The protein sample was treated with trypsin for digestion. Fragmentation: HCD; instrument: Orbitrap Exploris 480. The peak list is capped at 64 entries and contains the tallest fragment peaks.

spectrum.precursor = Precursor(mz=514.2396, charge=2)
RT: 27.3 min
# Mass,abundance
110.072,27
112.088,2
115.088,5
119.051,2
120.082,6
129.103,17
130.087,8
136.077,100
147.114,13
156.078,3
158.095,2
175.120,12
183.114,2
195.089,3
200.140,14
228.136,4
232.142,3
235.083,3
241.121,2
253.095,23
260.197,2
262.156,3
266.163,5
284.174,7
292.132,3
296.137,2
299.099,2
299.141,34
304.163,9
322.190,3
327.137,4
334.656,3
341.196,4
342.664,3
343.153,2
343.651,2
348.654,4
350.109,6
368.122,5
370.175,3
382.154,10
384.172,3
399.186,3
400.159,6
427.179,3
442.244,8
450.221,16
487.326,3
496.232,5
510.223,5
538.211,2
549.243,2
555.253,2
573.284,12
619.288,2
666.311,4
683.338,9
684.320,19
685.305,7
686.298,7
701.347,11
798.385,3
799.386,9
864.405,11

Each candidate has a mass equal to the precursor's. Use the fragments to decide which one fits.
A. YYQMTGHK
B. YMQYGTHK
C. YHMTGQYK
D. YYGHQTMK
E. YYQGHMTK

The answer is A. Counting the matched b and y ions gives 8 for A, 4 for B, 2 for C, 4 for D and 5 for E.

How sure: very high, 99%
Peak labels:
136.077 → imm Y
299.141 → a2
110.072 → imm H
684.320 → y6-NH3
129.103 → y1-H2O
147.114 → y1
573.284 → y5
864.405 → y7
701.347 → y6
683.338 → y6-H2O
442.244 → y4
130.087 → y1-NH3
284.174 → y2
266.163 → y2-H2O
341.196 → y3
327.137 → b2
292.132 → internal YQ
342.664 → y6-NH3++
195.089 → internal GH
427.179 → internal MTGH
296.137 → internal TGH